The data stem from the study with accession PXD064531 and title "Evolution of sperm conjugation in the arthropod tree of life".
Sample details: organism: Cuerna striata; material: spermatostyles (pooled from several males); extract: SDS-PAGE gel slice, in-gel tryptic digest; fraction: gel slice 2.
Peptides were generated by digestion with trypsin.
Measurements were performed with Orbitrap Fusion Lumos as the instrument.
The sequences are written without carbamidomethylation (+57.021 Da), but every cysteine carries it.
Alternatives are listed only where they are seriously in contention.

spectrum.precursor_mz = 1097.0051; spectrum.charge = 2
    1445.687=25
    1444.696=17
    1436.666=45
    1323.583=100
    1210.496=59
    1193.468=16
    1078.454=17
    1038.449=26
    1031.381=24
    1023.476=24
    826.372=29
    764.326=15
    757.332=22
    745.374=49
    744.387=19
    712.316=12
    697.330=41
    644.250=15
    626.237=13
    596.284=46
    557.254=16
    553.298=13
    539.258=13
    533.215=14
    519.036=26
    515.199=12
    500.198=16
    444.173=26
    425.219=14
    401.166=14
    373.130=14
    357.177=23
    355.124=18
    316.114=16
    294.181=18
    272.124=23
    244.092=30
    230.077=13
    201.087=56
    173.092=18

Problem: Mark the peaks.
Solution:
m/z 173.092: a(2)
m/z 201.087: b(2)
m/z 244.092: int(DQ)
m/z 272.124: b(3)
m/z 294.181: y(2)
m/z 316.114: int(AED)
m/z 357.177: int(DQL)
m/z 401.166: b(4)
m/z 425.219: y(3)
m/z 444.173: int(AEDQ)
m/z 500.198: int(PDETG)
m/z 539.258: y(4)
m/z 596.284: y(5)
m/z 626.237: b(6)-H2O
m/z 644.250: b(6)
m/z 697.330: y(6)
m/z 757.332: b(7)
m/z 826.372: y(7)
m/z 1038.449: y(9)
m/z 1078.454: y(10)-NH3
m/z 1193.468: y(11)-NH3
m/z 1210.496: y(11)
m/z 1323.583: y(12)
m/z 1436.666: y(13)

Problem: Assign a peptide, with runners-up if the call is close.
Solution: AEAEDQLILDGPDETGNMFK
Confidence in the match: very high

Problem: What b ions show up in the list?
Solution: b2, b3, b4, b6 and b7.

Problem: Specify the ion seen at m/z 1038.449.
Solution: That peak, m/z 1038.449, is y(9): the last 9 residues (PDETGNMFK), charge 1+.

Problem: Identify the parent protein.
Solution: Cytochrome c domain-containing protein (g.21650, A0A1B6GMI2, Cuerna arida), residues 12 to 31.